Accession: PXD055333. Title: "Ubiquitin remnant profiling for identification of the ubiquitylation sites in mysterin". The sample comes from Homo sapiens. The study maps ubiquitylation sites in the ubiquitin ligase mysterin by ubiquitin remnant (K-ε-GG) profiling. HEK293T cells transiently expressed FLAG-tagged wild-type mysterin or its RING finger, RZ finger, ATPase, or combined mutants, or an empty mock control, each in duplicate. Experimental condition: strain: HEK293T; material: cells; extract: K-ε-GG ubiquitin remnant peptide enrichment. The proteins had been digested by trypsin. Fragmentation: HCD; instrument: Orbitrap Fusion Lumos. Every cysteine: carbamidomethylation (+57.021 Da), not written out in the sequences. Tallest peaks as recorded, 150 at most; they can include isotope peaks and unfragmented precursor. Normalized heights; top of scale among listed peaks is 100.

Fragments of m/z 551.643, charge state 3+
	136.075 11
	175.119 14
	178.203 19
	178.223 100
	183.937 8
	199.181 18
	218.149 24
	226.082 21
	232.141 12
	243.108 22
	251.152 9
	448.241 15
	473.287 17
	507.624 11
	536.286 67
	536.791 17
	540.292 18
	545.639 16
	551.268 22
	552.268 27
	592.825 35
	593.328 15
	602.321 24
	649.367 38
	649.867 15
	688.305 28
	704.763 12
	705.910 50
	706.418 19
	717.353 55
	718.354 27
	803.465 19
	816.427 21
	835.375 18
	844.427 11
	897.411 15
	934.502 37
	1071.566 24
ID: NQLIIHMLK[+114.0429]TEAK
Certainty: strong
Molecular formula: C72H125N21O21S | Matched intensity: 48% | Backbone bonds with an ion: 8 of 12 | Protein: Palmitoyltransferase ZDHHC13 (ZDHHC13, Q8IUH4) | Organism: Homo sapiens | Order taken from the database: N1-Q2, L8-K9, T10-E11, A12-K13
Labelled peaks: 218.149 y2, 226.082 b2-NH3, 243.108 b2, 251.152 internal-IH, 448.241 y4, 536.286 y8^2+, 536.791 y8^2+ isotope, 545.639 parent-H2O^3+, 592.825 y9^2+, 593.328 y9^2+ isotope, 649.367 y10^2+, 649.867 y10^2+ isotope, 705.910 y11^2+, 706.418 y11^2+ isotope, 803.465 y6, 934.502 y7, 1071.566 y8